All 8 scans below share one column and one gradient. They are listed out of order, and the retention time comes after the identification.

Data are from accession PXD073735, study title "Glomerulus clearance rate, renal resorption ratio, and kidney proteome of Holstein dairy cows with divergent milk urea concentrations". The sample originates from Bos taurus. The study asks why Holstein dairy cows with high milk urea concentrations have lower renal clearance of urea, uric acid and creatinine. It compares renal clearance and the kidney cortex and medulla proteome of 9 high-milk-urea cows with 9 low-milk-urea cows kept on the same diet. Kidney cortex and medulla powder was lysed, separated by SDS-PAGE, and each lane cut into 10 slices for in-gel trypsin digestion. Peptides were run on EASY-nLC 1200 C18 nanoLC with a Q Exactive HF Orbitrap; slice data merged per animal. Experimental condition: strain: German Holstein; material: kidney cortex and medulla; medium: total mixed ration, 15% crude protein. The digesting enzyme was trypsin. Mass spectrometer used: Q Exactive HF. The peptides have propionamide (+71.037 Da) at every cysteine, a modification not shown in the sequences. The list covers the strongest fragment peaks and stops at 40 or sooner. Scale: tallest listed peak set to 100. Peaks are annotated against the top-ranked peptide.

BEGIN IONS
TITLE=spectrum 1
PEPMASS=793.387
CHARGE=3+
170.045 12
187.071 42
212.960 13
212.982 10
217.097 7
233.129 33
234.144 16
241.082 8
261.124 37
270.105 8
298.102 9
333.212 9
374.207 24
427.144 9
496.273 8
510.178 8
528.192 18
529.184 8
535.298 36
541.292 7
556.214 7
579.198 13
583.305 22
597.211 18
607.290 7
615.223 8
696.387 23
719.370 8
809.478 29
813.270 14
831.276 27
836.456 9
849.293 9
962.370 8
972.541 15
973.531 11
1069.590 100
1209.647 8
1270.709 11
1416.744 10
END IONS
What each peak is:
mz,ion
187.071,internal-EG
233.129,internal-M[Oxidation]I-CO
234.144,y2+
241.082,b2+
261.124,internal-M[Oxidation]I
270.105,a3+
298.102,b3+
333.212,y3+
374.207,internal-IPY
427.144,b4+
496.273,y4+
510.178,b5-H2O+
528.192,b5+
535.298,y9++
583.305,y5+
597.211,b6-H2O+
615.223,b6+
696.387,y6+
809.478,y7+
831.276,b8-H2O+
849.293,b8+
962.370,b9+
972.541,y8+
1069.590,y9+
Best hit: [Gln->pyro-Glu]-QEGETSSM[Oxidation]IFSIPYIISYVSK (prob. 0.99)
RT (min): 84.6

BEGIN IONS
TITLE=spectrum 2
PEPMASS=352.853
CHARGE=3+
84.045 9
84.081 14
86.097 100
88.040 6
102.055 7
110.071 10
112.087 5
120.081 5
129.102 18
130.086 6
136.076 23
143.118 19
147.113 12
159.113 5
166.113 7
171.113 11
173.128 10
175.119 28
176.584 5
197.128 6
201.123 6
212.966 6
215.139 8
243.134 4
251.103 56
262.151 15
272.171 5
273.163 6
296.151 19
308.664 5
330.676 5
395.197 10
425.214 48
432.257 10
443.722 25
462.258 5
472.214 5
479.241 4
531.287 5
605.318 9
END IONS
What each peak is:
mz,ion
84.045,immonium E-H2O
88.040,immonium D
102.055,immonium E
112.087,immonium R-NH3
143.118,a2+
166.113,y2++
171.113,b2+
175.119,y1+
273.163,y4++
296.151,y7+++
330.676,y5++
395.197,y6++
443.722,y7++
479.241,y8++
Best hit: VAPEDVDRR (prob. 0.99)
RT (min): 15.0

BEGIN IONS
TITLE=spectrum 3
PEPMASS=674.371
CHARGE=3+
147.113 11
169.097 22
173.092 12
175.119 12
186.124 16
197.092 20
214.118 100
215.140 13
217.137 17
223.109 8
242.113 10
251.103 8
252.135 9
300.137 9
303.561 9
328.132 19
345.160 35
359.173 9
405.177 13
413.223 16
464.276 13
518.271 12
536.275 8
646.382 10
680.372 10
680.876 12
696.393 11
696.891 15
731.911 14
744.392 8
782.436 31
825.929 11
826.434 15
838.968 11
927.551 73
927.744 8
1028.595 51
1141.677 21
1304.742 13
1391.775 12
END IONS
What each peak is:
mz,ion
147.113,y1+
169.097,internal-PA
173.092,internal-TA
186.124,a2+
197.092,b2-NH3+
214.118,b2+
215.140,internal-IT
223.109,internal-SY-CO
251.103,internal-SY
328.132,b3-NH3+
345.160,b3+
359.173,internal-NMI
464.276,y8++
646.382,y5+
696.393,y12++
696.891,y12++ isotope
731.911,y13++
782.436,y14++
838.968,y15++
927.551,y8+
1028.595,y9+
1141.677,y10+
1304.742,y11+
1391.775,y12+
Best hit: VNMITASYITPALKELEK (prob. 0.99)
RT (min): 66.4

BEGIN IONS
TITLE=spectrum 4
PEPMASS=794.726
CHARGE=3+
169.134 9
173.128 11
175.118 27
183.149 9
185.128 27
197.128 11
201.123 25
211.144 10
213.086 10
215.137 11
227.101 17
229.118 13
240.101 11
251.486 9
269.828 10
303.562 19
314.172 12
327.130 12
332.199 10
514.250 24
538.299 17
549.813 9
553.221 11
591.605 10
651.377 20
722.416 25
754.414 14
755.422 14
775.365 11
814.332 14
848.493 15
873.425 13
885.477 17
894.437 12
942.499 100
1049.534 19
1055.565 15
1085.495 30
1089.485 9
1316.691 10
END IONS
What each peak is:
mz,ion
173.128,internal-TV-CO
175.118,y1+
185.128,b2+
197.128,internal-IT-H2O
201.123,internal-TV
213.086,internal-PD
215.137,internal-IT
227.101,internal-EP
314.172,b3+
327.130,internal-PDN
514.250,b5+
538.299,y4+
553.221,internal-PDNPE
651.377,y5+
722.416,y6+
885.477,y7+
942.499,y8+
1316.691,y11+
Best hit: ALEAEPDNPEFNIGYAITVYR (prob. 0.99)
RT (min): 75.1

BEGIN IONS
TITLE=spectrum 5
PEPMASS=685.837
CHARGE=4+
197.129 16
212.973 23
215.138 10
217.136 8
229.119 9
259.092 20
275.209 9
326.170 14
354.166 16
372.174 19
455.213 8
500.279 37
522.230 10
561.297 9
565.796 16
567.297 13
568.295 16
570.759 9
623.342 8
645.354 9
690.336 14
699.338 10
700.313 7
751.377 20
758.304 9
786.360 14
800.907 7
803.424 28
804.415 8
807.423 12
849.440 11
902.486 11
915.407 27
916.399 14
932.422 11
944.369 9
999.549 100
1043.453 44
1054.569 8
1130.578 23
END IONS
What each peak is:
mz,ion
197.129,internal-PV
229.119,internal-VE
259.092,internal-EE
326.170,internal-PVE
354.166,internal-EEL-H2O
372.174,internal-EEL
455.213,internal-PVEE
500.279,y8++
522.230,b8++
561.297,y4+
565.796,y9++
568.295,internal-PVEEL
570.759,b9++
690.336,y5+
699.338,internal-PVEELM
751.377,y12++
786.360,b6+
800.907,y13++
803.424,y6+
849.440,y14++
902.486,y7+
915.407,b7+
999.549,y8+
1043.453,b8+
1130.578,y9+
Best hit: VWAHYEEQPVEELMPVLEEKER (prob. 0.99)
RT (min): 64.8

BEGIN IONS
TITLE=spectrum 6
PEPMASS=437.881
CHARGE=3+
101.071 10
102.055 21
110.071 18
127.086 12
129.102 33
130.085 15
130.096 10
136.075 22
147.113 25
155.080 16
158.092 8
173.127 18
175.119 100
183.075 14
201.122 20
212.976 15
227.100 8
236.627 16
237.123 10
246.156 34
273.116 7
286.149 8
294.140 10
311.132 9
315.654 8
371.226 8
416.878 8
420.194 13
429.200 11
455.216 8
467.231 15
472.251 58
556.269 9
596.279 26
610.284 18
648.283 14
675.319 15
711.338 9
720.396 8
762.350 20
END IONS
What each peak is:
mz,ion
101.071,immonium Q
102.055,a1+
158.092,y1-NH3+
175.119,y1+
183.075,b2-H2O+
227.100,internal-EP
236.627,y4++
246.156,y2+
286.149,internal-RE
311.132,b3-H2O+
455.216,y4-NH3+
467.231,b4-H2O+
472.251,y4+
556.269,y9++
596.279,b5-H2O+
711.338,b6+
Best hit: EAQREPEPEAR (prob. 0.99)
RT (min): 9.9

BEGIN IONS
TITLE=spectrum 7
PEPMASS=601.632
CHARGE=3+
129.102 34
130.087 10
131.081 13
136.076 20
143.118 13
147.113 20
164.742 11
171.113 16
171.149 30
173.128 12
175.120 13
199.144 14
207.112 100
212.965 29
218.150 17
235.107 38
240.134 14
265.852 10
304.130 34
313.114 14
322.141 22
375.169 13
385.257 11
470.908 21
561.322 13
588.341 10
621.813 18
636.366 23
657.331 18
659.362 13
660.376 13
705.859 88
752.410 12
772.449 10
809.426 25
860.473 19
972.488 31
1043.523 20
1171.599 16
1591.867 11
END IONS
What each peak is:
mz,ion
136.076,immonium Y
175.120,y1+
207.112,a2+
235.107,b2+
240.134,internal-APA
304.130,b3-H2O+
322.141,b3+
375.169,b4-H2O+
385.257,y3+
621.813,y11++
657.331,y12++
705.859,y13++
752.410,y6+
809.426,y7+
972.488,y8+
1043.523,y9+
1171.599,y10+
Best hit: SFSAPAAQAYGHETPLR (prob. 0.99)
RT (min): 38.2

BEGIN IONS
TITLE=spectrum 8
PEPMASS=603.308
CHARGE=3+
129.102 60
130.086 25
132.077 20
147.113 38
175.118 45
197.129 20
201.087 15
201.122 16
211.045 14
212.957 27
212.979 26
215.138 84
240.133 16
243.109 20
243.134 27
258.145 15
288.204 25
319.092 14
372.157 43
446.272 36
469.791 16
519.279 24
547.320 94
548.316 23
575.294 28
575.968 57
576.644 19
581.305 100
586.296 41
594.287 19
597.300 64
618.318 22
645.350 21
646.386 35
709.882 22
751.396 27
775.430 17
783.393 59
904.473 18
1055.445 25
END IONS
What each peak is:
mz,ion
175.118,y1+
201.122,internal-VT
215.138,a2+
240.133,internal-EK-H2O
243.134,b2+
258.145,internal-EK
288.204,y2+
372.157,b3-H2O+
446.272,y4+
547.320,y5+
597.300,prec-H2O+++
645.350,y11++
646.386,y6+
709.882,y12++
751.396,y13-CH4SO++
775.430,y7+
783.393,y13++
904.473,y8+
Best hit: EIM[Oxidation]EEKKEEVTGTLR (prob. 0.99)
RT (min): 22.7